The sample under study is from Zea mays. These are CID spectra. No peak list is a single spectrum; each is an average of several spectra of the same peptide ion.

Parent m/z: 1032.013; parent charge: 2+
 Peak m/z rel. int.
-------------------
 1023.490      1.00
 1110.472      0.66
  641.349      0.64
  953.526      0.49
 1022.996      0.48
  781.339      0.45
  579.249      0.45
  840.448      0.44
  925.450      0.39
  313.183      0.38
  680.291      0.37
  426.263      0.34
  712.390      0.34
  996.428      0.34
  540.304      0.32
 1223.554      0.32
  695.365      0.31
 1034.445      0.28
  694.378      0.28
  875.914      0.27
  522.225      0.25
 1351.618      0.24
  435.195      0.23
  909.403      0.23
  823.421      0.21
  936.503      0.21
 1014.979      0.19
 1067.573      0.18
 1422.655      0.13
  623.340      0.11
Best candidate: NVVLNTAQINSQTTGSEMR, 0.99
PTMs: none
Chemical formula: C83H143N27O32S
Calculated monoisotopic mass: 2062.0113 Da
Intensity explained: 96%
Residues the ladder does not order: N1-V2, E17-R19
Annotation: 1023.490 [precursor-NH3++], 1110.472 [y10], 641.349 [b6], 953.526 [b9], 1022.996 [precursor-H2O++], 781.339 [y7], 579.249 [y5], 840.448 [b8], 925.450 [y17++], 313.183 [b3], 680.291 [y6], 426.263 [b4], 712.390 [b7], 996.428 [y9], 540.304 [b5], 1223.554 [y11], 695.365 [b7-NH3], 694.378 [b7-H2O], 875.914 [y16++], 522.225 [y4], 1351.618 [y12], 435.195 [y3], 909.403 [y8], 823.421 [b8-NH3], 936.503 [b9-NH3], 1067.573 [b10], 1422.655 [y13], 623.340 [b6-H2O]